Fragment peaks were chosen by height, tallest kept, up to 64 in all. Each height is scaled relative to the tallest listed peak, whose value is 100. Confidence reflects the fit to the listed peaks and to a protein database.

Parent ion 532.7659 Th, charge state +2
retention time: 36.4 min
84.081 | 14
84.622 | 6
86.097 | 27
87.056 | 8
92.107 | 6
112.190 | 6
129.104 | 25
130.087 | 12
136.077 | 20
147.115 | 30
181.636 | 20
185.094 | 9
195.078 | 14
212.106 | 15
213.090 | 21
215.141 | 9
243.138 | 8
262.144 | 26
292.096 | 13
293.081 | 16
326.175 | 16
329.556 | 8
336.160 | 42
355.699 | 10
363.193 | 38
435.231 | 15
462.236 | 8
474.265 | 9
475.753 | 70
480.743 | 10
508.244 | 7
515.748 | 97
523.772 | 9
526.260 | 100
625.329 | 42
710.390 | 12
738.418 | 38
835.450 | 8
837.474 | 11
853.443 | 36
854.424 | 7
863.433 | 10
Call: NPDLVYTDK [firm, 99%]
Mass error: -1.3 ppm; Intensity explained: 63%; Backbone bonds with an ion: 8 of 8
Peak labels: y4 (526.260), y8++ (475.753), y5 (625.329), y3 (363.193), y6 (738.418), y7 (853.443), y1 (147.115), immonium L/I (86.097), y2 (262.144), y1-H2O (129.104), int PD (213.090), immonium Y (136.077), int PDL (326.175), b2 (212.106), b2-NH3 (195.078), immonium K-NH3 (84.081), y1-NH3 (130.087), int PD-CO (185.094), prec-H2O++ (523.772), a1 (87.056), y4-H2O (508.244)

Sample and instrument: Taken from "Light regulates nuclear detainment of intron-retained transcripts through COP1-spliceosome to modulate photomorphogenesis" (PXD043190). Taxonomy: Arabidopsis thaliana. Experimental condition: genotype: DCS2 overexpression (YFP tag); treatment: immunoprecipitation bait DCS2 (YFP tag). The protease here was trypsin. Tandem mass spectra were obtained on Orbitrap Fusion by means of HCD fragmentation.